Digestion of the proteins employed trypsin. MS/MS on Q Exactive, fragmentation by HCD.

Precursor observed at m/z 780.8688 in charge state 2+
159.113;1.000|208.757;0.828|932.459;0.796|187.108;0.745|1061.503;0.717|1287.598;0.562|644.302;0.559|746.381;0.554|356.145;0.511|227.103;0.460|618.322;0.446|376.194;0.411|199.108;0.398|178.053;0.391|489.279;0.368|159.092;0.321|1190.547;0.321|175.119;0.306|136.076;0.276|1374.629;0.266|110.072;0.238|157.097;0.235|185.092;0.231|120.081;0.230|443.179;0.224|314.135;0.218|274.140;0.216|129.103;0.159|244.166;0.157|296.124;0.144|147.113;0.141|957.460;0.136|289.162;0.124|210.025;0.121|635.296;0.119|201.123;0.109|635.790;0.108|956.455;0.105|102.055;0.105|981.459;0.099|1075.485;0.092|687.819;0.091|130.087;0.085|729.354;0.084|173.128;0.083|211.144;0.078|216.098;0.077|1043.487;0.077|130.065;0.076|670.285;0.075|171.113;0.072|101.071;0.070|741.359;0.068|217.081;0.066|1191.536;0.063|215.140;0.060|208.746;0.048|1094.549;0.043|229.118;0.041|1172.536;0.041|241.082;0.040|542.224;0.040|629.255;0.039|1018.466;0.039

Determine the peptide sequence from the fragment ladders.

Charge 2+ and m/z 780.8688 put the neutral mass of the precursor at 1559.723 Da.

In the y series, reading runs from the C-terminus and begins at water plus a proton (19.018):
y1 175.119: +156.101 = R
y2 289.162: +114.043 = N
y3 376.194: +87.032 = S
y4 489.279: +113.085 = L/I
y5 618.322: +129.043 = E
y6 746.381: +128.059 = Q
y7 932.459: +186.078 = W
y8 1061.503: +129.044 = E
y9 1190.547: +129.044 = E
y10 1287.598: +97.051 = P
y11 1374.629: +87.031 = S
What is left from the last y ion to MH+: 186.10 = a gap (could be S + V, in either order)

Reading from the N-terminal end, the b series starts at a proton (1.007):
b2 187.108: +186.101 = a gap (could be S + V, in either order)
b3 274.140: +87.032 = S

That gives (186.101 Da)SPEEWQELSNR; these steps do not settle the rest. Any L could be I.

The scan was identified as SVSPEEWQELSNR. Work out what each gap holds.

The gap of 186.101 is SV, calculated 186.100.
The whole peptide comes to 1559.722 Da, against 1559.723 measured.

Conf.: 99%
Explained peaks:
101.071	imm Q
102.055	imm E
157.097	SP-CO internal
159.092	imm W
159.113	a2
173.128	LS-CO internal
175.119	y1
185.092	SP internal
187.108	b2
199.108	PE-CO internal
201.123	LS internal
227.103	PE internal
274.140	b3
289.162	y2
296.124	SPE-H2O internal
314.135	SPE internal
356.145	PEE internal
376.194	y3
443.179	SPEE internal
489.279	y4
542.224	PEEW internal
618.322	y5
635.296	y10-H2O++
635.790	y10-NH3++
644.302	y10++
670.285	PEEWQ internal
687.819	y11++
729.354	y6-NH3
746.381	y6
932.459	y7
1043.487	y8-H2O
1061.503	y8
1172.536	y9-H2O
1190.547	y9
1287.598	y10
1374.629	y11